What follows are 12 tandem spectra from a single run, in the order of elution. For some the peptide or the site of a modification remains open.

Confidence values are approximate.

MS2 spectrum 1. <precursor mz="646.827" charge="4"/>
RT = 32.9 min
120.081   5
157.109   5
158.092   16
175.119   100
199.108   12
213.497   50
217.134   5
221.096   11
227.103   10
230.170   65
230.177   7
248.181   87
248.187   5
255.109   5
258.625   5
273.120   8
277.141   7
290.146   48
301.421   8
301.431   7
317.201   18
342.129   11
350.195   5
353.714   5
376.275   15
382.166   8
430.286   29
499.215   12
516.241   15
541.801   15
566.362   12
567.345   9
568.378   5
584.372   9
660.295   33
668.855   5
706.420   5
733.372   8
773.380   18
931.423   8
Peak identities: 175.12 is y1, 230.17 is whole tag, 290.15 is y2, 660.30 is y6, 430.29 is b2, 773.38 is y7, 317.20 is b1, 158.09 is y1-NH3, 516.24 is y4, 541.80 is b7++, 499.22 is y4-NH3, 199.11 is internal PE-CO, 342.13 is internal PED, 227.10 is internal PE, 567.35 is b3, 273.12 is y2-NH3, 733.37 is b10-NH3++, 120.08 is imm. F, 353.71 is b4-NH3++, 668.86 is b9-NH3++, 157.11 is y1-H2O, 258.63 is y4++, 706.42 is b4-NH3
Candidate peptides:
1) [TMT6plex]-SLHRPFDDREAQELGSPEDR picked at isotope +1 [0.90]
Mods: a TMT 6/10/11-plex tag on the N-terminus
Formula: C106[13C]4H172N33[15N]O38
Backbone bonds with an ion: 9 of 19

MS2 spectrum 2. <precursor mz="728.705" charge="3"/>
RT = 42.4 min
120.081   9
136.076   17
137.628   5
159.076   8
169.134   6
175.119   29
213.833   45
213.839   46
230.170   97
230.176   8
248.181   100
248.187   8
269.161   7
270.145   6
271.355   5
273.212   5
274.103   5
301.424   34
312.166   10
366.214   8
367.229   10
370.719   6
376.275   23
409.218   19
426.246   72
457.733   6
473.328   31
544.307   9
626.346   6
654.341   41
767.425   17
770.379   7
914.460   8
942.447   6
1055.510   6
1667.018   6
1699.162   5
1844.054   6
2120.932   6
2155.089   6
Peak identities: 230.17 is whole tag, 426.25 is y4, 654.34 is b4, 175.12 is y1, 409.22 is y4-NH3, 767.43 is b5, 312.17 is y3-NH3, 367.23 is b1, 914.46 is b6, 770.38 is y7, 1055.51 is y10, 626.35 is a4, 457.73 is b6++, 274.10 is internal TGD
Candidate peptides:
1) [TMT6plex]-HTGEIM[Oxidation]LTGDLSQEPPGR picked at isotope +1 [0.90]
Mods: a TMT 6/10/11-plex tag on the N-terminus and oxidation on M6
Formula: C89[13C]4H152N25[15N]O32S
Backbone bonds with an ion: 8 of 17

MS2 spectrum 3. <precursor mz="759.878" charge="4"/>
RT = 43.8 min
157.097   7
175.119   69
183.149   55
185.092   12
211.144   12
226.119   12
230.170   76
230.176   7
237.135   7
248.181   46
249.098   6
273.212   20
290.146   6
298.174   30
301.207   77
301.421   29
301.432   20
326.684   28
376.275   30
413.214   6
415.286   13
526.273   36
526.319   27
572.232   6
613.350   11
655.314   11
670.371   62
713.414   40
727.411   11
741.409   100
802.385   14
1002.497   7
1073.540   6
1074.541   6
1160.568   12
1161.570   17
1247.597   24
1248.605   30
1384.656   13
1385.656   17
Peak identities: 741.41 is b6, 301.21 is b1, 230.17 is whole tag, 175.12 is y1, 670.37 is b5, 183.15 is internal PL-CO, 713.41 is a6, 526.27 is y4, 1248.61 is y11 M+1, 298.17 is internal LPS, 526.32 is b3, 1247.60 is y11, 273.21 is a1, 1161.57 is y10 M+1, 1385.66 is y12 M+1, 802.39 is y6, 1384.66 is y12, 211.14 is internal PL, 1160.57 is y10, 185.09 is internal PS, 226.12 is internal PQ, 655.31 is y5, 613.35 is b4, 157.10 is internal PS-CO, 1002.50 is y8, 237.14 is internal HV, 1074.54 is y9 M+1, 290.15 is y2, 572.23 is internal PSSGNE, 1073.54 is y9
Candidate peptides:
1) [TMT6plex]-APQSGAPLPSSGNEQHSSASIFEHVDR picked at isotope +2 [0.90]
2) [TMT6plex]-APQSGAPLPSSGN[Deamidated]EQHSSASIFEHVDR picked at isotope +1 [0.05]
Deamidation and a 13C precursor both add about 1 Da.
Mods: a TMT 6/10/11-plex tag on the N-terminus
Formula: C126[13C]4H201N38[15N]O45
Backbone bonds with an ion: 15 of 26

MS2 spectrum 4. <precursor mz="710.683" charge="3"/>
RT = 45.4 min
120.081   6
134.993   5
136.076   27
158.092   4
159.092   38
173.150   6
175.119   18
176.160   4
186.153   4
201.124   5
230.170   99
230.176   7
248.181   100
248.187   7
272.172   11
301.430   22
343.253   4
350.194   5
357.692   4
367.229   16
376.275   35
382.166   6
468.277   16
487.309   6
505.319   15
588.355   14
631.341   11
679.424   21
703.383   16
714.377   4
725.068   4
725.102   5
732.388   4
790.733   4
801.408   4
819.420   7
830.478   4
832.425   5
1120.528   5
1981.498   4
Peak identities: 230.17 is whole tag, 159.09 is imm. W, 376.28 is y1, 136.08 is imm. Y, 468.28 is b2, 367.23 is b1, 703.38 is y4-CH4SO, 505.32 is y2, 588.36 is y3-CH4SO, 631.34 is b3, 819.42 is b5, 487.31 is y2-H2O, 832.43 is y5-CH4SO, 1120.53 is b7, 714.38 is b4-H2O, 357.69 is b4-H2O++, 732.39 is b4, 801.41 is b5-H2O
Candidate peptides:
1) [TMT6plex]-HTYTSWDLEDM[Oxidation]EK[TMT6plex] picked at isotope +1 [0.98]
Mods: a TMT 6/10/11-plex tag on the N-terminus, oxidation on M11 and a TMT 6/10/11-plex tag on K13
Formula: C88[13C]8H143N19[15N]2O31S
Backbone bonds with an ion: 8 of 12

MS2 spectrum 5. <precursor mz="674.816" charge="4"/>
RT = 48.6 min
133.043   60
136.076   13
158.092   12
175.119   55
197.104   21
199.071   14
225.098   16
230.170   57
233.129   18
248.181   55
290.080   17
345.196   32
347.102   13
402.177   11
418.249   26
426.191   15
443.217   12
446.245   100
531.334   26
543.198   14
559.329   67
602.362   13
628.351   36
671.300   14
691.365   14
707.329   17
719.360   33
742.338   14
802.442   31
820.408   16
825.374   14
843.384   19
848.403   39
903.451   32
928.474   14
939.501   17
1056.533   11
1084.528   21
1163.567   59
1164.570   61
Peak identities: 446.25 is b2, 559.33 is b3, 1164.57 is y9 M+1, 133.04 is imm. C(cam), 1163.57 is y9, 230.17 is whole tag, 175.12 is y1, 848.40 is b5, 719.36 is b4, 903.45 is y7, 345.20 is b1, 531.33 is a3, 418.25 is a2, 197.10 is internal SH-CO, 707.33 is y5, 290.08 is internal C[Carbamidomethyl]E, 225.10 is internal SH, 820.41 is a5, 426.19 is y3-NH3, 691.37 is a4, 347.10 is internal C[Carbamidomethyl]GE, 136.08 is imm. Y, 158.09 is y1-NH3, 443.22 is y3, 402.18 is internal TYH
Candidate peptides:
1) [TMT6plex]-DTIC[Carbamidomethyl]ELC[Carbamidomethyl]GESHPYPVTYHMR picked at isotope +2 [0.99]
Mods: a TMT 6/10/11-plex tag on the N-terminus, carbamidomethylation on C4 and carbamidomethylation on C7
Formula: C113[13C]4H177N30[15N]O36S3
Backbone bonds with an ion: 10 of 19

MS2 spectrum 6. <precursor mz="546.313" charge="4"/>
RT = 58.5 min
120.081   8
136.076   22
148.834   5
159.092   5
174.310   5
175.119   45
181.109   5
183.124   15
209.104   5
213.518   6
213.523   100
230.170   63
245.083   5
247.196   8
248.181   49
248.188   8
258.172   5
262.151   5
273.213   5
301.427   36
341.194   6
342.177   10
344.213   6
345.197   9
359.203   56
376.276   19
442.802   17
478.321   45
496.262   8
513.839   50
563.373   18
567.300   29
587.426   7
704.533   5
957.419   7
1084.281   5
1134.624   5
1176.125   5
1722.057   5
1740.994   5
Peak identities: 230.17 is whole tag, 359.20 is y3, 513.84 is b6++, 175.12 is y1, 478.32 is b5++, 567.30 is y5, 563.37 is b7++, 442.80 is b4++, 342.18 is y3-NH3, 496.26 is y4, 957.42 is y9, 587.43 is b1, 341.19 is y3-H2O, 209.10 is internal AH, 181.11 is internal AH-CO, 262.15 is y2
Candidate peptides:
1) [TMT6plex]-K[TMT6plex]PSIAAVVGSMDAHPSR picked at isotope +1 [0.99]
Mods: a TMT 6/10/11-plex tag on the N-terminus and a TMT 6/10/11-plex tag on K1
Formula: C89[13C]8H163N25[15N]2O27S
Backbone bonds with an ion: 11 of 16

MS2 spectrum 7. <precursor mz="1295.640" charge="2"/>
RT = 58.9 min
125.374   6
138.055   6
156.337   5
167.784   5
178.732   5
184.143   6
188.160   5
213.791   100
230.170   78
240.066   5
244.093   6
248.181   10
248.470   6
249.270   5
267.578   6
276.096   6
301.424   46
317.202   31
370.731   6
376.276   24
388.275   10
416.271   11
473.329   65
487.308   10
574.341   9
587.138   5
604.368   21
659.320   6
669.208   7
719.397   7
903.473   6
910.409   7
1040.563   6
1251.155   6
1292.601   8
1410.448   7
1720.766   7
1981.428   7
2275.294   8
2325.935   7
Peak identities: 230.17 is whole tag, 473.33 is y2, 317.20 is b1, 376.28 is y1, 604.37 is y3, 416.27 is b2, 388.28 is a2, 487.31 is b3, 574.34 is b4, 1292.60 is b10, 719.40 is y4, 903.47 is b7
Candidate peptides:
1) [TMT6plex]-SVASNQSEMEYSSLQDMPK[TMT6plex] picked at isotope +1 [0.98]
Mods: a TMT 6/10/11-plex tag on the N-terminus and a TMT 6/10/11-plex tag on K19
Formula: C103[13C]8H179N25[15N]2O39S2
Backbone bonds with an ion: 10 of 18

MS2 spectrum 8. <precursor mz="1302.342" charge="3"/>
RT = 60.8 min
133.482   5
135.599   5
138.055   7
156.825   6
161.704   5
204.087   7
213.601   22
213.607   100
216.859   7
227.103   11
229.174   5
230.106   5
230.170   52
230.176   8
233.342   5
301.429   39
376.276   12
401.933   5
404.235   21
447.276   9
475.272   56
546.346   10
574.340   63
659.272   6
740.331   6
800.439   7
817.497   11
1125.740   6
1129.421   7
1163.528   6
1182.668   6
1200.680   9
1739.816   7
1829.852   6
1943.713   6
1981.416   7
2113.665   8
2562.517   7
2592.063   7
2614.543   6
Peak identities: 574.34 is b4, 475.27 is b3, 230.17 is whole tag, 404.24 is b2, 376.28 is y1, 817.50 is y6, 546.35 is a4, 1200.68 is y10, 447.28 is a3, 800.44 is b6, 659.27 is internal PEMSVD, 1182.67 is y10-H2O
Candidate peptides:
1) [TMT6plex]-SSAVPEMSVDYNPEPSPAEEK[TMT6plex]PGQTPTSGVK[TMT6plex] picked at isotope +2 [0.60]

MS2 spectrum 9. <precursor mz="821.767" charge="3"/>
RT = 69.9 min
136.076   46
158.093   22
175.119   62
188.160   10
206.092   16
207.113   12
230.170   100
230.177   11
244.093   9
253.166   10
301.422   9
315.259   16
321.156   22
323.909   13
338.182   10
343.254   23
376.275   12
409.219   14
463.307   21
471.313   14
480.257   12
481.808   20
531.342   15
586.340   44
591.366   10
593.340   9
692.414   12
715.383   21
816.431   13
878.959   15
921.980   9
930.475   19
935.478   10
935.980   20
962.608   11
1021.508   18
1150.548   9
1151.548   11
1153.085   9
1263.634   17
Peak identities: 230.17 is whole tag, 175.12 is y1, 136.08 is imm. Y, 586.34 is b3, 343.25 is b1, 158.09 is y1-NH3, 321.16 is y2-NH3, 715.38 is b4, 935.98 is b14++ M+1, 930.48 is b6, 1021.51 is y9, 1263.63 is y11, 315.26 is a1, 409.22 is y3, 471.31 is b2, 816.43 is b5, 480.26 is y4, 1151.55 is y10 M+1, 935.48 is b14++, 338.18 is y2, 1150.55 is y10, 244.09 is internal QD, 593.34 is y5
Candidate peptides:
1) [TMT6plex]-LQDETNLRLEAENNLAAYR picked at isotope +1 [0.90]
Mods: a TMT 6/10/11-plex tag on the N-terminus
Formula: C102[13C]4H173N30[15N]O36
Backbone bonds with an ion: 14 of 18

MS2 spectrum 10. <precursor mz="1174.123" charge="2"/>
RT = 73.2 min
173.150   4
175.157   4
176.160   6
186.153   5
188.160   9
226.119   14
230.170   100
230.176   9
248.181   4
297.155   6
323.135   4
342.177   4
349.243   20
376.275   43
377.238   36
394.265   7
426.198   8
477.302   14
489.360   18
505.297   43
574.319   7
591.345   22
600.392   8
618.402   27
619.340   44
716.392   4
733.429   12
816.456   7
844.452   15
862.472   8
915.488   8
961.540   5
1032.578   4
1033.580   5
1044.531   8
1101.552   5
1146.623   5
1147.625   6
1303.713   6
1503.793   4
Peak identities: 230.17 is whole tag, 619.34 is b3, 376.28 is y1, 505.30 is b2, 377.24 is b1, 618.40 is y3, 591.35 is a3, 349.24 is a1, 489.36 is y2, 844.45 is b5, 477.30 is a2, 226.12 is internal PQ, 733.43 is y4, 600.39 is y3-H2O, 862.47 is y5, 915.49 is b6, 426.20 is internal PQAE, 1044.53 is b7, 816.46 is a5, 1147.63 is y8 M+1, 297.16 is internal PQA, 961.54 is y6, 1033.58 is y7 M+1, 1146.62 is y8, 1101.55 is b8, 716.39 is b4, 1032.58 is y7, 342.18 is internal GVNA
Candidate peptides:
1) [TMT6plex]-FQNPQAEGVNAVEDEIK[TMT6plex] picked at isotope +1 [0.90]
Mods: a TMT 6/10/11-plex tag on the N-terminus and a TMT 6/10/11-plex tag on K17
Formula: C97[13C]8H166N24[15N]2O34
Backbone bonds with an ion: 16 of 16

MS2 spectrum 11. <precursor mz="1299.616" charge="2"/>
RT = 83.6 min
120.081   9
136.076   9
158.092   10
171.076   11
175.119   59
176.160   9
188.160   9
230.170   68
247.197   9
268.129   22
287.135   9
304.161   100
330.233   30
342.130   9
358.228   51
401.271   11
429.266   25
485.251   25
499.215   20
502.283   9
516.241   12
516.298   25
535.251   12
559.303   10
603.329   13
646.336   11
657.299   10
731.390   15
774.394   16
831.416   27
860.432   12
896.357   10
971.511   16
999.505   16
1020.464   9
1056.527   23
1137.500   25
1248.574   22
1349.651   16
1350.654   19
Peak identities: 304.16 is y2, 230.17 is whole tag, 175.12 is y1, 358.23 is b1, 330.23 is a1, 429.27 is b2, 516.30 is b3, 1137.50 is y9, 1248.57 is b9, 499.22 is y4-NH3, 1350.65 is y11 M+1, 1349.65 is y11, 731.39 is b5, 603.33 is b4, 516.24 is y4, 860.43 is b6, 401.27 is a2, 158.09 is y1-NH3, 896.36 is y7, 342.13 is internal PDE, 1020.46 is b7, 287.14 is y2-NH3, 136.08 is imm. Y
Candidate peptides:
1) [TMT6plex]-QASSQEC[Carbamidomethyl]IDVLLQYGC[Carbamidomethyl]PDER picked at isotope +1 [0.99]
Mods: a TMT 6/10/11-plex tag on the N-terminus, carbamidomethylation on C7 and carbamidomethylation on C16
Formula: C105[13C]4H174N29[15N]O39S2
Backbone bonds with an ion: 13 of 19

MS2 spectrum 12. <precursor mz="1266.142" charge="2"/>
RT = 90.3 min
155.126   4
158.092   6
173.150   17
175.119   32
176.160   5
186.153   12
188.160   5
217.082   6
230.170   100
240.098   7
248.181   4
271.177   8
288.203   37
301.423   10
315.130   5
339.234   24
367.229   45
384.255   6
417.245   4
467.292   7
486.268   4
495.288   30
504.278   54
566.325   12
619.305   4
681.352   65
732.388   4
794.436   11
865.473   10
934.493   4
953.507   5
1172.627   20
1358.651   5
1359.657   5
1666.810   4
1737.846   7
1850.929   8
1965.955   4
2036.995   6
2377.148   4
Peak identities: 230.17 is whole tag, 681.35 is b4, 504.28 is y4, 367.23 is b1, 288.20 is y2, 175.12 is y1, 495.29 is b2, 339.23 is a1, 1172.63 is y10, 566.33 is b3, 794.44 is b5, 865.47 is b6, 1850.93 is y16, 271.18 is y2-NH3, 467.29 is a2, 158.09 is y1-NH3, 217.08 is internal SE, 315.13 is internal QAD, 1965.96 is y17, 619.31 is y5, 934.49 is b7-H2O, 732.39 is y6, 486.27 is y4-H2O, 417.25 is y3
Candidate peptides:
1) [TMT6plex]-HQADIASYQ[Deamidated]DAIQQLDSELR [0.85]
2) [TMT6plex]-HQADIASYQDAIQQLDSELR picked at isotope +1 [0.05]
Deamidation and a 13C precursor both add about 1 Da.
Mods: a TMT 6/10/11-plex tag on the N-terminus and deamidation on Q9
Formula: C105[13C]4H172N29[15N]O39
Backbone bonds with an ion: 13 of 19

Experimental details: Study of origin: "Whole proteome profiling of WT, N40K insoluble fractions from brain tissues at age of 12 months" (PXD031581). The biological source of the sample is Mus musculus. Hippocampus extracted with RIPA; insoluble pellet in 8 M urea/2% SDS, in-gel digestion, TMT labeling, basic pH RP-HPLC into 80 fractions, 2.5 h C18 nanoLC gradient, Q Exactive HF data-dependent MS/MS. For digestion, trypsin was used. Run on Q Exactive HF, fragmented with HCD.